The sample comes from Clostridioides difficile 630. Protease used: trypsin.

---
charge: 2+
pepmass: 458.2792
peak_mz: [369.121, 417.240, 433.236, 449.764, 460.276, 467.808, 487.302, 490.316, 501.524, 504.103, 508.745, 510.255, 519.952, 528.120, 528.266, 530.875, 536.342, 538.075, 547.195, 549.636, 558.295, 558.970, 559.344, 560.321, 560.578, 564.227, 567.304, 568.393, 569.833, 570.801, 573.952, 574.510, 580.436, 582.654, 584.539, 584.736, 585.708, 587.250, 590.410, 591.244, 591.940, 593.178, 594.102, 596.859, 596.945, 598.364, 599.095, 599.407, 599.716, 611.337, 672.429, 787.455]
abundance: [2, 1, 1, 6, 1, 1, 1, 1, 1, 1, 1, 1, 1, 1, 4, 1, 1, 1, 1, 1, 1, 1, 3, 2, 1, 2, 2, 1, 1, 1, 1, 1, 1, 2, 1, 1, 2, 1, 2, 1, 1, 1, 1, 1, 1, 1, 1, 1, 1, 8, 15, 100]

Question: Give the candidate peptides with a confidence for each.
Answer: KDIVEAIK, good, 85% / other, speculative, 15%

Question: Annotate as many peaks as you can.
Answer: 449.76 parent-NH3(2+), 460.28 y4, 559.34 y5, 567.30 b5-H2O, 672.43 y6, 787.46 y7

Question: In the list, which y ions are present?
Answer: y4, y5, y6 and y7.

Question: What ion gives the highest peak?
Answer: The peak at m/z 787.455 is assigned to y7, which represents the last 7 residues (DIVEAIK), charge 1+.

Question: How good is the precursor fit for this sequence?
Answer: theoretical_mz=458.2791; error=+0.2 ppm.

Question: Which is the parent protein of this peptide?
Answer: Peptidase, M16 family (CD630_26610, Q182Z5), residues 402 to 409.